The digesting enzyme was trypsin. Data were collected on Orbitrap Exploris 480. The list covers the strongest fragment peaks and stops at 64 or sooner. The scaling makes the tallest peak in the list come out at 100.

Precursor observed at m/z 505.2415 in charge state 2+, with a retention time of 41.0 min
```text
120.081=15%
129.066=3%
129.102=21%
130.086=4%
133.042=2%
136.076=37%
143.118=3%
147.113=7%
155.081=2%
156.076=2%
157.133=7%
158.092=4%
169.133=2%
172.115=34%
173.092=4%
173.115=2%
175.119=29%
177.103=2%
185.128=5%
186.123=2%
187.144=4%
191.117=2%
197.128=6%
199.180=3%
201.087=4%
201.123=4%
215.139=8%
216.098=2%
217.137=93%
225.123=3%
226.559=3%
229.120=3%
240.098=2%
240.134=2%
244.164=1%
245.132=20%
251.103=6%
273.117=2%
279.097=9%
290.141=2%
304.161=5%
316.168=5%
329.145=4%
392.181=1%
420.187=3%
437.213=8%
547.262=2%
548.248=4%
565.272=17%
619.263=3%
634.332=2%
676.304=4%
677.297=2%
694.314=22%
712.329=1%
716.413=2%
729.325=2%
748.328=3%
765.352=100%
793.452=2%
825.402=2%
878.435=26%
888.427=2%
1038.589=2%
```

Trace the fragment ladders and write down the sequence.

Precursor m/z = 505.2415, charge = 2+, neutral mass = 1008.468 Da.

y series, C-terminal residue first, counted from water plus a proton (19.018):
y1 175.119: +156.101 = R
y3 437.213: +262.094 = possibly D + F, or M + M
y4 565.272: +128.059 = Q
y5 694.314: +129.042 = E
y6 765.352: +71.038 = A
y7 878.435: +113.083 = L/I
What is left from the last y ion to MH+: 131.04 = M

The b series is read from the N-terminus and starts from a proton (1.007):
b2 245.132: +244.125 = possibly F + P, or L/I + M
b3 316.168: +71.036 = A

Result: MLAEQ(262.094 Da)R, incomplete where a mass is shown. L stands for leucine or isoleucine, which have the same mass.

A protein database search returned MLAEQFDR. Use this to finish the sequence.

Gap 262.094 -> FD (262.095)
Its calculated mass is 1008.470 Da, and the precursor gives 1008.468.

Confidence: 0.99
Annotation:
F immonium: 120.08
int LA-CO: 157.13
y1-NH3: 158.09
int AE-CO: 173.09
y1: 175.12
int LA: 185.13
int AE: 201.09
a2: 217.14
b2: 245.13
y2-NH3: 273.12
b3: 316.17
int AEQ: 329.15
y3-NH3: 420.19
y3: 437.21
y4-H2O: 547.26
y4-NH3: 548.25
y4: 565.27
y5-H2O: 676.30
y5: 694.31
y6-NH3: 748.33
y6: 765.35
y7: 878.44